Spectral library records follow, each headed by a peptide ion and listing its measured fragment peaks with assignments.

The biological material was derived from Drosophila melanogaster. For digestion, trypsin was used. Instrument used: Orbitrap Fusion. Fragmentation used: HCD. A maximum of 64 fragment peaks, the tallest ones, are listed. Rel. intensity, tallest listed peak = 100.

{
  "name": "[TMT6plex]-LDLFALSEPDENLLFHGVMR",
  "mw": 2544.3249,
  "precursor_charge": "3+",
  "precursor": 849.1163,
  "productMz": [110.071, 120.081, 136.075, 147.906, 159.092, 175.119, 183.112, 185.092, 195.088, 199.072, 201.123, 213.086, 217.082, 227.958, 230.170, 233.128, 235.107, 243.133, 244.093, 254.150, 285.135, 289.133, 300.157, 306.159, 315.260, 342.130, 342.157, 343.255, 376.275, 395.739, 445.220, 456.173, 458.281, 462.249, 471.313, 480.639, 483.684, 489.361, 569.257, 571.365, 599.310, 667.746, 672.249, 690.439, 691.420, 718.433, 720.407, 746.374, 748.409, 761.474, 789.471, 859.460, 869.444, 901.557, 902.555, 971.574, 989.589, 1086.588, 1100.619, 1118.628, 1216.633, 1280.613, 1427.707, 1428.706],
  "i": [29.5, 87.3, 12.3, 6.1, 13.0, 35.4, 6.8, 12.9, 8.4, 9.7, 7.2, 30.7, 7.1, 32.7, 47.8, 5.9, 6.4, 7.7, 8.1, 7.5, 15.9, 6.5, 11.1, 10.3, 8.3, 24.3, 6.0, 14.8, 25.3, 8.7, 8.4, 19.6, 54.2, 39.8, 8.6, 6.0, 6.7, 6.2, 12.0, 60.8, 33.3, 5.9, 6.2, 19.5, 10.6, 90.7, 7.7, 43.8, 18.1, 7.5, 100.0, 41.9, 6.1, 9.1, 42.8, 14.6, 28.0, 7.9, 17.8, 22.3, 8.4, 8.5, 24.9, 29.8],
  "annotation": ["imm H", "imm F", "", "", "", "y1", "int(LS-H2O)", "int(PD-CO)", "int(HG)", "int(SE-H2O)", "int(LS)", "int(PD)", "int(SE)", "", "tag ion", "", "", "", "int(EN)", "", "int(FH)", "y2-NH3", "y5++", "y2", "a1", "int(EPD)", "int(FHG)", "b1", "", "", "y4-NH3", "int(PDEN)", "b2", "y4", "", "", "", "", "int(PDENL)", "b3", "y5", "", "", "a4", "", "b4", "", "y6", "", "a5", "b5", "y7", "", "", "b6", "b7-H2O", "b7", "y9", "b8-H2O", "b8", "", "", "y12", "y12 13C"]
}
Match confidence: confident, 99%

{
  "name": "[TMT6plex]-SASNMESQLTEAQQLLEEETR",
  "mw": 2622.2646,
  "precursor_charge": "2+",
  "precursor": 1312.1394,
  "productMz": [158.092, 173.149, 175.119, 176.159, 188.159, 230.170, 259.140, 276.166, 289.206, 317.202, 360.244, 388.239, 405.209, 447.276, 475.271, 534.251, 561.319, 589.315, 663.294, 692.359, 720.354, 776.378, 821.402, 849.396, 889.461, 908.433, 936.429, 953.455, 1017.519, 1036.491, 1046.477, 1064.487, 1128.556, 1145.580, 1177.571, 1216.615, 1278.618, 1279.621, 1290.627, 1303.634, 1345.656, 1346.660, 1407.662, 1408.665, 1446.706, 1447.708, 1478.697, 1559.789, 1560.792, 1607.758, 1687.845, 1688.850, 1735.814, 1774.880, 1775.881, 1886.916, 1904.924, 2035.964, 2150.010, 2237.038, 2308.074, 2395.107, 2449.127, 2466.145],
  "i": [16.7, 10.4, 60.1, 12.9, 12.4, 100.0, 15.9, 81.2, 27.9, 63.5, 33.5, 52.0, 29.4, 16.8, 42.5, 53.1, 24.1, 86.8, 27.5, 34.0, 53.2, 33.2, 28.9, 86.2, 26.5, 11.2, 38.4, 18.5, 18.7, 21.0, 16.7, 67.4, 10.1, 17.1, 40.6, 51.6, 17.4, 19.1, 11.6, 48.1, 24.3, 25.1, 23.0, 25.1, 35.7, 46.0, 14.0, 21.9, 39.1, 12.1, 11.4, 21.1, 11.6, 24.9, 57.6, 10.2, 24.1, 23.0, 11.1, 21.3, 14.5, 12.6, 10.3, 28.1],
  "annotation": ["y1-NH3", "", "y1", "", "", "tag ion", "y2-NH3", "y2", "a1", "b1", "a2", "b2", "y3", "a3", "b3", "y4", "a4", "b4", "y5", "a5", "b5", "y6", "a6", "b6", "y7", "a7", "b7", "", "y8", "a8", "b8-H2O", "b8", "y9-NH3", "y9", "b9", "y10", "b10", "b10 13C", "", "prec-NH3++", "y11", "y11 13C", "b11", "b11 13C", "y12", "y12 13C", "b12", "y13", "y13 13C", "", "y14", "y14 13C", "", "y15", "", "", "", "", "", "", "", "", "", ""]
}
Match confidence: confident, 99%